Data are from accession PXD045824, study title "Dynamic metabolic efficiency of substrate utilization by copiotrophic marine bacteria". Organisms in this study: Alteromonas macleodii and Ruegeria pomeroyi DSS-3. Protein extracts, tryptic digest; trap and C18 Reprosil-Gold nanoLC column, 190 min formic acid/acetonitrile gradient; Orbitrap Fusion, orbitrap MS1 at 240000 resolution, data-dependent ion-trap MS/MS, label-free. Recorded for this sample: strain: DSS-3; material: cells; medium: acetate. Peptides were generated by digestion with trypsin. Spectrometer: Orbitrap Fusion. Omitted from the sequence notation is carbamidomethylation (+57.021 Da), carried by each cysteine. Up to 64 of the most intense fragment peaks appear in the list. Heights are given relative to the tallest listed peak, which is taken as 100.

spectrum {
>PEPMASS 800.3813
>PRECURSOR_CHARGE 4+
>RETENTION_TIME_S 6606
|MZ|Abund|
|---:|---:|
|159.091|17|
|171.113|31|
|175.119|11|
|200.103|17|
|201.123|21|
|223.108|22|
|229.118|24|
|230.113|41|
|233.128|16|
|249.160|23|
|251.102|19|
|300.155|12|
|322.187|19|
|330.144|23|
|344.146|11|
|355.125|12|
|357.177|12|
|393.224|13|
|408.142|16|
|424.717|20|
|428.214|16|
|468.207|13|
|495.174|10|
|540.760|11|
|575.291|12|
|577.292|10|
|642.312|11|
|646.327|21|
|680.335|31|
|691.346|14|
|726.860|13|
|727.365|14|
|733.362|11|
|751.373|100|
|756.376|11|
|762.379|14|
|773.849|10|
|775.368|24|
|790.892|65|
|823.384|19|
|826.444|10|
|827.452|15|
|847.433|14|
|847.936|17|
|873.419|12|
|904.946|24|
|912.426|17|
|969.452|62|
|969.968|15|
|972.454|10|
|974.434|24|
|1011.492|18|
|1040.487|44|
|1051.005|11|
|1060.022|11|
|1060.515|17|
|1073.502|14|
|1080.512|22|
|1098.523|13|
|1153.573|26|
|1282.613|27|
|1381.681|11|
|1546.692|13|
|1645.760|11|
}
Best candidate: ALHATADAPYSYEDIGAAVELAGHEASAGGQR
Chance of being right: 0.99
Chemical formula: C137H208N40O49; Theoretical neutral mass: 3197.5014 Da; Share of listed intensity explained: 71%; Cleavages seen: 22 of 31; Taxon: Ruegeria pomeroyi; Measured neutral mass: 3197.496 Da
Annotation:
175.119 → y1
200.103 → int. GAA
201.123 → int. DI-CO
223.108 → int. YS-CO
229.118 → int. DI
230.113 → int. ASA
251.102 → int. YS
322.187 → b3
393.224 → b4
408.142 → int. YED
424.717 → b9²⁺
428.214 → y13³⁺
495.174 → int. SYED
540.760 → b11-H2O²⁺
575.291 → y6
577.292 → y12²⁺
646.327 → y7
680.335 → b7
691.346 → y14²⁺
726.860 → y15²⁺
727.365 → y15²⁺+i
733.362 → b8-H2O
751.373 → b8
762.379 → y16²⁺
775.368 → y8
790.892 → y17²⁺
847.433 → y18²⁺
847.936 → y18²⁺+i
904.946 → y19²⁺
912.426 → y9
969.452 → y10
1011.492 → b10
1040.487 → y11
1051.005 → y21²⁺
1080.512 → b11-H2O
1098.523 → b11
1153.573 → y12
1282.613 → y13
1381.681 → y14
Another precursor seems to contribute: AVEGADLVVADTWVSMHDAQSAK (3+, m/z 800.72): b2 171.113, b3 300.155, b4 357.177, y9 974.434, y10 1073.502, y14 1546.692, y15 1645.760